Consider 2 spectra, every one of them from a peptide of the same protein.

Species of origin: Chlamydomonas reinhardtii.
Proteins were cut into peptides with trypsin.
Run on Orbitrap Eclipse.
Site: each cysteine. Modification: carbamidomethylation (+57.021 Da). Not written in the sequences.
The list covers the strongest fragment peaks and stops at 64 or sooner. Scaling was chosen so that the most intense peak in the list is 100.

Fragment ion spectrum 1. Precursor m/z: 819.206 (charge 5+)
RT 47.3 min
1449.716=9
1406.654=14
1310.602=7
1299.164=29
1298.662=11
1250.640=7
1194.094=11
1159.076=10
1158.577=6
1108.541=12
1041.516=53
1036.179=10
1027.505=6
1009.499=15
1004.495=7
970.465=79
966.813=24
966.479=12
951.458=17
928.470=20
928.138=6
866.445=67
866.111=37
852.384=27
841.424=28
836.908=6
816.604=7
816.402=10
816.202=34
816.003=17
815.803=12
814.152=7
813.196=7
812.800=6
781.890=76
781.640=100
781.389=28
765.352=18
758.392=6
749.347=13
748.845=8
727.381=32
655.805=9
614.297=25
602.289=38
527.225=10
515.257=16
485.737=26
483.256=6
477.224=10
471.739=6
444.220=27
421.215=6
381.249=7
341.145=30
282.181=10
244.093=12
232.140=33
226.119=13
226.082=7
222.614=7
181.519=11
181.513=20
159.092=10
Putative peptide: KPAADMLNEPQDWPLAVMALTQHKGPVSDVSYSAPDGR
Est. probability: 0.99
Marked peaks: 232.140 = y_2; 444.220 = y_4; 222.614 = y_4(2+); 515.257 = y_5; 602.289 = y_6; 765.352 = y_7; 852.384 = y_8; 951.458 = y_9; 1406.654 = y_14; 1108.541 = y_21(2+); 1298.662 = y_25(2+); 866.111 = y_25(3+); 928.138 = y_26(3+); 966.479 = y_27(3+); 1041.516 = y_29(3+); 483.256 = b_5; 614.297 = b_6; 727.381 = b_7; 841.424 = b_8; 421.215 = b_8(2+); 970.465 = b_9; 485.737 = b_9(2+); 1310.602 = b_12; 655.805 = b_12(2+); 748.845 = b_13(2+); 1004.495 = b_18(2+); 477.224 = b_9-NH3(2+); 815.803 = prec-NH3(5+); 226.082 = int(NE-H2O); 226.119 = int(PQ); 244.093 = int(NE); 282.181 = int(PLA); 341.145 = int(NEP); 381.249 = int(PLAV); 527.225 = int(PQDW); 159.092 = imm(W); 749.347 = b_13(2+) 13C; 816.003 = prec-NH3(5+) 13C; 816.202 = prec-NH3(5+) 13C2; 816.402 = prec-NH3(5+) 13C3; 866.445 = y_25(3+) 13C; 928.470 = y_26(3+) 13C; 966.813 = y_27(3+) 13C; 1299.164 = y_25(2+) 13C

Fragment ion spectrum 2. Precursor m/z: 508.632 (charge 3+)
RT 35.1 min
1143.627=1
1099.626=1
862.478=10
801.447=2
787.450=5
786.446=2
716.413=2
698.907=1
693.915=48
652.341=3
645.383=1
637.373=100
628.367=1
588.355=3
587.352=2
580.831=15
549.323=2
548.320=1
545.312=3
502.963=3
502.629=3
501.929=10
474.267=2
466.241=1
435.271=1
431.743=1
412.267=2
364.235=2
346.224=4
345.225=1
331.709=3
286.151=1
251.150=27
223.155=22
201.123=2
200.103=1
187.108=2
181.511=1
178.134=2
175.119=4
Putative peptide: HLLAARPISVYGAR
Est. probability: 0.99
Marked peaks: 175.119 = y_1; 466.241 = y_4; 652.341 = y_6; 862.478 = y_8; 431.743 = y_8(2+); 545.312 = y_10(2+); 580.831 = y_11(2+); 637.373 = y_12(2+); 693.915 = y_13(2+); 251.150 = b_2; 364.235 = b_3; 435.271 = b_4; 331.709 = b_6(2+); 286.151 = y_3-NH3; 1143.627 = y_11-NH3; 628.367 = y_12-H2O(2+); 346.224 = b_3-H2O; 645.383 = b_6-NH3; 223.155 = a_2; 502.629 = prec-H2O(3+); 187.108 = int(SV); 201.123 = int(IS); 412.267 = int(LAAR); 502.963 = prec-H2O(3+) 13C

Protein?
Nephrocystin 3-like N-terminal domain-containing protein (CHLRE_10g465650v5, A0A2K3DC79).